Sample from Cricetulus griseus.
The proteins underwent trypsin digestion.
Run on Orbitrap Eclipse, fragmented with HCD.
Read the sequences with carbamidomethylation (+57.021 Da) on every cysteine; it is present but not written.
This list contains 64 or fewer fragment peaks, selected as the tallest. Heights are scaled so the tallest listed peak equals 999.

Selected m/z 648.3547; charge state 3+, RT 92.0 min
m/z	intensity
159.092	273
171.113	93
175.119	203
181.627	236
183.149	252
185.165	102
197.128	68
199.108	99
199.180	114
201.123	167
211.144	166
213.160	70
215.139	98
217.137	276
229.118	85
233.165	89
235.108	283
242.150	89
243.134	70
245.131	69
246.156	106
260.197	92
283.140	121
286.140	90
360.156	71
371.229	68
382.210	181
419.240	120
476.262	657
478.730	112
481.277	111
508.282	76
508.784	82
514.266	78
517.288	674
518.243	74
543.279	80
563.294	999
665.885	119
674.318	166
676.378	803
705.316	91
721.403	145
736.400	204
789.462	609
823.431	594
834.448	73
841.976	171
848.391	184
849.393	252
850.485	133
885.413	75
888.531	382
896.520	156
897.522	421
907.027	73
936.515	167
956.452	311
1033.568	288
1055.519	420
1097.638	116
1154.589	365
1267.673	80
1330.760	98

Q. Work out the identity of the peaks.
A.
ion	m/z
y1	175.12
y3	419.24
y4	476.26
y5	563.29
y6	676.38
y7	789.46
y8	888.53
b5	543.28
b6	674.32
b9	885.41
b10	956.45
b10(2+)	478.73
b11	1055.52
b12	1154.59
b13	1267.67
y11-H2O	1097.64
int GL	171.11
int VI-CO	185.17
int LS	201.12
int VI	213.16
int LM-CO	217.14
int LM	245.13
int PGGA	283.14
int ILSG	371.23
int PGGAV	382.21
int PGGAVV	481.28

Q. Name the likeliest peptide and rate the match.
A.
1. DKEGLMPGGAVVILSGPFR (prob. 0.99)

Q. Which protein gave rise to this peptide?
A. G-patch domain and KOW motifs-containing protein (Gpkow, G3HNC0), residues 233 to 251 (not unique: other genes encoding it, 1).